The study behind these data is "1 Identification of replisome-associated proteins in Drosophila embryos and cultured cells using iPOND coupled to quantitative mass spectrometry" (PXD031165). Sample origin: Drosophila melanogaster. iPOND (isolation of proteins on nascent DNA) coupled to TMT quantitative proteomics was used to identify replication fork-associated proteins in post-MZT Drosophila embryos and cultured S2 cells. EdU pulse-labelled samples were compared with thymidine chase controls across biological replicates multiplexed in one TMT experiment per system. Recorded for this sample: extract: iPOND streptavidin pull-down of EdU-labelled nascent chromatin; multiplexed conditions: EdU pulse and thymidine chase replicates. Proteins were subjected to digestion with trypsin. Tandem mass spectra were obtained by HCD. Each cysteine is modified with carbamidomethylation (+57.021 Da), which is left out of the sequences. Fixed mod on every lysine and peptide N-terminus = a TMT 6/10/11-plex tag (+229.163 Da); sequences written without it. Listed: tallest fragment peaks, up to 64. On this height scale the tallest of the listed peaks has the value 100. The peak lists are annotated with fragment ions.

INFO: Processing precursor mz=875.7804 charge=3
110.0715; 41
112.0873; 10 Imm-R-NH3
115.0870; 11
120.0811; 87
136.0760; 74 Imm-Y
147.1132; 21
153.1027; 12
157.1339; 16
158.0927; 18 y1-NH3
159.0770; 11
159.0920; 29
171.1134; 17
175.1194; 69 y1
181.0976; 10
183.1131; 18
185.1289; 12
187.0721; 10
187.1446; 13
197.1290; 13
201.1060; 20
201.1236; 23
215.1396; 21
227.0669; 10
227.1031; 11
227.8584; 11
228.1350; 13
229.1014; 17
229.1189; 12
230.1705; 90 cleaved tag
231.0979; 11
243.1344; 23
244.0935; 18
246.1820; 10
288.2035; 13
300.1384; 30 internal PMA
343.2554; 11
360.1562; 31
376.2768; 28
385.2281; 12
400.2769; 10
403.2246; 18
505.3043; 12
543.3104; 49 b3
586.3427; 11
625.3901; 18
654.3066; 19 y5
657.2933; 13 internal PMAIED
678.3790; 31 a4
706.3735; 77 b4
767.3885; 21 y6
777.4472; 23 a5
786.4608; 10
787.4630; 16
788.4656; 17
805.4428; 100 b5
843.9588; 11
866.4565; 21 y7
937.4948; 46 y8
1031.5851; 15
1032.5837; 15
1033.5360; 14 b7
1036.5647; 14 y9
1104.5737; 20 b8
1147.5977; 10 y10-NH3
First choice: QGQYVPMAIEDQVAVIYCGVR
How sure: 99%
Formula: C113[13C]4H186N29[15N]O34S2
Calculated monoisotopic mass: 2624.3294 Da
Source protein: ATP synthase subunit alpha, mitochondrial (blw, P35381)
Location: 472-492
Neutral mass: 2624.319 Da